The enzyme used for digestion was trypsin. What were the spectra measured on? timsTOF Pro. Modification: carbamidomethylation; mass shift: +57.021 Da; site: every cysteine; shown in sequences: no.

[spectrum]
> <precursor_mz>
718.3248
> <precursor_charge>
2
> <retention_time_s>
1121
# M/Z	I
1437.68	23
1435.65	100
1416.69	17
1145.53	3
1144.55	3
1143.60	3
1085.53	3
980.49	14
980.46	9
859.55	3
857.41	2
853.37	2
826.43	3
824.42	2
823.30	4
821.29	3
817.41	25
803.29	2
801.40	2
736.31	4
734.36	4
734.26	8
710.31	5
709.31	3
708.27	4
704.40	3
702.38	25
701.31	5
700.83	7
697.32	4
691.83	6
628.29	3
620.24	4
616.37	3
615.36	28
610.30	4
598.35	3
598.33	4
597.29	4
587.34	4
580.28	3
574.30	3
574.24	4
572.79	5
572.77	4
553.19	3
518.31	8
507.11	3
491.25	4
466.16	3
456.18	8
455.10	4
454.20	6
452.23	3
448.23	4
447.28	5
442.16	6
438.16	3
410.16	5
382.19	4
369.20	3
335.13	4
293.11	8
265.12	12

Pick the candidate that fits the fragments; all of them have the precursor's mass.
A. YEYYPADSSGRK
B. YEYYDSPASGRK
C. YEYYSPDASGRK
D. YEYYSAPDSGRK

Pick B, YEYYDSPASGRK.

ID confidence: 0.99
Peak assignments: 447.28 y4+; 518.31 y5+; 615.36 y6+; 702.38 y7+; 817.41 y8+; 980.49 y9+; 293.11 b2+; 456.18 b3+; 734.26 b5+; 821.29 b6+; 598.33 y6-NH3+; 628.29 y11-NH3++; 438.16 b3-H2O+; 803.29 b6-H2O+; 265.12 a2+; 709.31 p-H2O++; 1435.65 p+